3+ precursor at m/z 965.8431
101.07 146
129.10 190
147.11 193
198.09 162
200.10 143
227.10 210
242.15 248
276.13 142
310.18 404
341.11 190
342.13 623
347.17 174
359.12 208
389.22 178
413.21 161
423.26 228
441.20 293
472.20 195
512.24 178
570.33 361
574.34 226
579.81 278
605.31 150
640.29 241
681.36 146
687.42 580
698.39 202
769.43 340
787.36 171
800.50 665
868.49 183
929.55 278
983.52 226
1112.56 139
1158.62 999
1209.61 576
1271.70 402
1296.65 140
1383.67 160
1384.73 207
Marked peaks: 147.11 y(1) +K, 310.18 y(2) +Y, 423.26 y(3) +L, 570.33 y(4) +F, 698.39 y(5) +Q, 769.43 y(6) +A, 868.49 y(7) +V, 983.52 y(8) +D, 1112.56 y(9) +E, 1209.61 y(10) +P, 605.31 y(10)++, 1296.65 y(11) +S, 1383.67 y(12) +S, 574.34 b(5), 687.42 b(6) +L, 800.50 b(7) +I, 929.55 b(8) +E, 1158.62 b(10) +ND, 579.81 b(10)++, 1271.70 b(11) +L, 129.10 y(1)-H2O, 681.36 y(5)-NH3, 200.10 internal AQ, 227.10 internal PE, 242.15 internal IQ, 276.13 internal QF, 341.11 internal END-H2O, 342.13 internal PED, 347.17 internal AQF, 359.12 internal END, 389.22 internal IQF, 441.20 internal PEDV, 472.20 internal IEND, 512.24 internal PEDVA, 640.29 internal PEDVAQ, 101.07 imm Q
Best hit: KGIQFLIENDLLQSSPEDVAQFLYK
Match probability: 99%
Modifications: none
Precursor error: +0.3 ppm
Backbone bonds with an ion: 18 of 24
Observed mass: 2894.507 Da
Order not fixed by the main ion series: K1-F5, N9-D10, L12-Q13

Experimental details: Fragmented using HCD. Material: synthetic peptides.